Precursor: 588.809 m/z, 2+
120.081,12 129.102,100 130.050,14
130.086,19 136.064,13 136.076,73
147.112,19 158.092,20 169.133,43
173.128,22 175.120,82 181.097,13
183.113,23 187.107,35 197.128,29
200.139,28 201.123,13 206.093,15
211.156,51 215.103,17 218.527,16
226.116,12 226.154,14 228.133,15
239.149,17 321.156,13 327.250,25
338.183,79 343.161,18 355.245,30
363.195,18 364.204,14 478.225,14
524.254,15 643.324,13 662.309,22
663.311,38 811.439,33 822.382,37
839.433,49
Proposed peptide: RVVPSNGEYR
Probability: 0.65
Precursor neutral mass: 1175.603 Da
Peak identities: 175.120: y1+, 338.183: y2+, 524.254: y4+, 822.382: y7+, 355.245: b3+, 839.433: b8+, 158.092: y1-NH3+, 321.156: y2-NH3+, 239.149: b2-NH3+, 327.250: a3+, 811.439: a8+, 136.076: immonium Y

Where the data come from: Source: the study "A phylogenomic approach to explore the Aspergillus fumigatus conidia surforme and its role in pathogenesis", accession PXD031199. Recorded for this sample: material: conidial surface peptides (trypsin shaving); medium: potato dextrose agar. Digestion: trypsin. The peptides were measured on Q Exactive HF.